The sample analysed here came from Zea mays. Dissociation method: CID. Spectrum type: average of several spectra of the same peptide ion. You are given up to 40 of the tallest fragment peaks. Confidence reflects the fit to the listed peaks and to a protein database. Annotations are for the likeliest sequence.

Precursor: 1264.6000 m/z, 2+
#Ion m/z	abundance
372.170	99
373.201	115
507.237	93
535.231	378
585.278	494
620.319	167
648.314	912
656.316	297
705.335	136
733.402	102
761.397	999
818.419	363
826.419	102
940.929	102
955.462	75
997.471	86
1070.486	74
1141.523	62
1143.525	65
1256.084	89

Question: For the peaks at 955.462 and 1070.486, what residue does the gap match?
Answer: The residue matching the gap of 115.024 is aspartate (D), residue mass 115.027.

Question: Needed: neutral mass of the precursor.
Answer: Taking the proton mass 1.00728 off the m/z and then multiplying by 2 gives 2527.185 Da.

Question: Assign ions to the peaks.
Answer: b3 (372.170), y3 (373.201), a4 (507.237), b4 (535.231), y5 (585.278), a5 (620.319), b5 (648.314), y6 (656.316), a6 (733.402), b6 (761.397), b7 (818.419), y8 (826.419), y18²⁺ (940.929), y9 (955.462), y19²⁺ (997.471), y10 (1070.486), y11 (1141.523), y21²⁺ (1143.525)

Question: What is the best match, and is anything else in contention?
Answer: IEEYIIGPDDELADEGLAPDPEK
Certainty: 0.99

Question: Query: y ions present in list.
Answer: y3, y5, y6, y8, y9, y10, y11, y18, y19 and y21.

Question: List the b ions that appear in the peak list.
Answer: b3, b4, b5, b6 and b7.

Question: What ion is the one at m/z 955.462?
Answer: It is y9 at m/z 955.462: the last 9 residues (EGLAPDPEK), charge 1+.